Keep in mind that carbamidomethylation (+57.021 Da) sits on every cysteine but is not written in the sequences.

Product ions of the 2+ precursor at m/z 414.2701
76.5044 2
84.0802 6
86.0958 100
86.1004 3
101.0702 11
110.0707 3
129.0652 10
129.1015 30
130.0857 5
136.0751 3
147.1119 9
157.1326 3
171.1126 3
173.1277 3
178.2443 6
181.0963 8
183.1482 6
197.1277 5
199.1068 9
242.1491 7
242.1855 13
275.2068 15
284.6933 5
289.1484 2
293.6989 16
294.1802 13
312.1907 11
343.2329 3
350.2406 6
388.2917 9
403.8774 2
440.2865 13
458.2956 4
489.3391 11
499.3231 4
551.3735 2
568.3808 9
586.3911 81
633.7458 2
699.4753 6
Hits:
#1 GALPTLKK 99%
PTMs: none; Elemental formula: C38H70N10O10; Precursor error: -2.4 ppm; Matched intensity: 89%; Cleavages seen: 6 of 7; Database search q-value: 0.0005; Source protein: Phosphoglycerate kinase (pgk, A0A2D3L615)
Ion assignments: 86.0958 -> L/I immonium, 586.3911 -> y5, 129.1015 -> y1-H2O, 293.6989 -> y5++, 275.2068 -> y2, 440.2865 -> int(PTLK), 242.1855 -> int(LK), 294.1802 -> int(LPT-H2O), 489.3391 -> y4, 101.0702 -> a2, 312.1907 -> int(LPT), 129.0652 -> b2, 568.3808 -> y5-H2O, 147.1119 -> y1, 199.1068 -> int(PT), 388.2917 -> y3, 181.0963 -> int(PT-H2O), 242.1491 -> b3, 699.4753 -> y6, 84.0802 -> K-NH3 immonium, 350.2406 -> y6++, 284.6933 -> y5-H2O++, 130.0857 -> y1-NH3, 343.2329 -> int(TLK), 171.1126 -> int(PT-CO)

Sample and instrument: Material from Prevotella intermedia ATCC 25611 = DSM 20706 was analysed. Recorded for this sample: strain: ATCC 25611; medium: brain-heart infusion and tryptic soy broth with hemin, vitamin K and cysteine; time: 24 h growth. Enzyme: trypsin. Instrument used: Orbitrap Fusion Lumos. Fragmentation used: HCD.